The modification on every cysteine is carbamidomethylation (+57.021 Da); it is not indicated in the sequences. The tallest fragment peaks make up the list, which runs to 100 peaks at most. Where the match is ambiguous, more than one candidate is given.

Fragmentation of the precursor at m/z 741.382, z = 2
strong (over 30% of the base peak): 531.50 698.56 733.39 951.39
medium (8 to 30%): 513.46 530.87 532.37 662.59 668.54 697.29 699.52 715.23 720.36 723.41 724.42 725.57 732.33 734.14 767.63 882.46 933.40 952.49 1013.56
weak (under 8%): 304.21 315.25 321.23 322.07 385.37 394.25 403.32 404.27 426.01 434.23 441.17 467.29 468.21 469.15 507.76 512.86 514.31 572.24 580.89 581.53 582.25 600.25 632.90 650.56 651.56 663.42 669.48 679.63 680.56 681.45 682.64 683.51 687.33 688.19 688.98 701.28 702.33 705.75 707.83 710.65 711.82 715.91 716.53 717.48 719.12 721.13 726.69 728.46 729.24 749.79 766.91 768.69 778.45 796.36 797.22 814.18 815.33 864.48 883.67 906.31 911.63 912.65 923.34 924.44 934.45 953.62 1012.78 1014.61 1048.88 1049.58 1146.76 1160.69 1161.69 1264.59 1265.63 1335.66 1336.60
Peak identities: 434.23 [y4], 531.50 [y5 +P], 668.54 [y6 +H], 767.63 [y7 +V], 882.46 [y8 +D], 1013.56 [y9 +M], 1160.69 [y10 +F], 662.59 [y11(2+) +Y], 600.25 [b5], 715.23 [b6 +D], 951.39 [b8 +VH], 513.46 [y5-H2O], 864.48 [y8-H2O], 304.21 [b3-H2O], 582.25 [b5-H2O], 697.29 [b6-H2O], 796.36 [b7-H2O], 933.40 [b8-H2O], 732.33 [precursor-H2O(2+)], 532.37 [y5 M+1], 669.48 [y6 M+1], 768.69 [y7 M+1], 797.22 [b7-H2O M+1], 934.45 [b8-H2O M+1], 952.49 [b8 M+1], 1014.61 [y9 M+1], 1161.69 [y10 M+1]
Call: GTYFMDVHPPLAK(+6.02) - 0.99
Molecular formula: C63[13C]6H102N16O18S
Monoisotopic mass: 1480.7480 Da
Intensity explained: 44%
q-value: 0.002
Protein match: Dolichyl-phosphate-mannose--protein mannosyltransferase 1 (PMT1, P33775)
Protein's organism: Saccharomyces cerevisiae
Order taken from the database: G1-T2, P10-K13

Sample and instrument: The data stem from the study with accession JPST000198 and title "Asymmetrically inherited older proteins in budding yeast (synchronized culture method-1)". The sample analysed here came from Saccharomyces cerevisiae. Experimental condition: material: mother cells; treatment: alpha-factor synchronization; time: one cell cycle after G1 release; fraction: fraction 17. Peptides were generated by digestion with trypsin. Mass spectrometer: LTQ Orbitrap. MS2 resolution: low (0.5 m/z tolerance).